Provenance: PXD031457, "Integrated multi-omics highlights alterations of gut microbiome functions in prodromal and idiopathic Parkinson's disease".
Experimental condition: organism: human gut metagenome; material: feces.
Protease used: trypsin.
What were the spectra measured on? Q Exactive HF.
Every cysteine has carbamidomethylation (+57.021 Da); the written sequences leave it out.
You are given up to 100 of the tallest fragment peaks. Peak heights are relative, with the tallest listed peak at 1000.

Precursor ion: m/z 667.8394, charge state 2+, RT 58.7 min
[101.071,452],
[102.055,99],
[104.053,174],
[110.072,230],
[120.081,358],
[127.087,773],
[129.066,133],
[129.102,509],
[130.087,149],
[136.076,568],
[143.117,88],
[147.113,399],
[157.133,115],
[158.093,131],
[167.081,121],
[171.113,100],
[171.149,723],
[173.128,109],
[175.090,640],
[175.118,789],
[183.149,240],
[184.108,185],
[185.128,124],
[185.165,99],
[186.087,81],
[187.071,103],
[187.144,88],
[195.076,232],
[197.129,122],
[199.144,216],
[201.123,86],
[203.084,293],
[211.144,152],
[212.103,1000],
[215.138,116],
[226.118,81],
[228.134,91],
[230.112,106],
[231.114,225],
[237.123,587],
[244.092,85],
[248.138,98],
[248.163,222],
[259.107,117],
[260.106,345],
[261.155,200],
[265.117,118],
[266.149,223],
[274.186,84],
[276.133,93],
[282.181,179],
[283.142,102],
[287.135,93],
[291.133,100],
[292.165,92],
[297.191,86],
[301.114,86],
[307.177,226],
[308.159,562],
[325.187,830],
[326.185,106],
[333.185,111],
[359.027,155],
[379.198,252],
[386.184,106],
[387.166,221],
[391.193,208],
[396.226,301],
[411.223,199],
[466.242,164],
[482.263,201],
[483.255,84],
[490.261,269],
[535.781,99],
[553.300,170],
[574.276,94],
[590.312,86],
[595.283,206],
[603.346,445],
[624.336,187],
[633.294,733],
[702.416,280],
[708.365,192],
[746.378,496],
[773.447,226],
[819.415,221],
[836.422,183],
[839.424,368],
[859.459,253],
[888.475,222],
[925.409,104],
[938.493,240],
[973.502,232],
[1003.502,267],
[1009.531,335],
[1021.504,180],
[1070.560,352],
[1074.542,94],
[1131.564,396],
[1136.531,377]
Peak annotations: {"y(1)": 175.118, "y(3)": 333.185, "y(6)": 633.294, "y(7)": 746.378, "y(8)": 859.459, "y(9)": 973.502, "y(10)": 1070.560, "y(10)^2": 535.781, "b(2)": 265.117, "y(1)-17": 158.093, "a(2)": 237.123, "E immonium": 102.055, "Y immonium": 136.076}
Match: TYPNLIGNESAR
Match probability: 0.99
Modified residues: none
Mass error: +1.2 ppm
Bonds covered: 7 of 11
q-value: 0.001
Order not fixed by the main ion series: T1-Y2, G7-E9, S10-A11
Probable second peptide in the scan: NPLAVSQAAAYTK [z=2] - y(1) 147.113, b(2) 212.103, b(3) 325.187, b(4) 396.226, y(3) 411.223, y(4) 482.263, y(5) 553.300, y(6) 624.336, y(8) 839.424, y(9) 938.493, y(10) 1009.531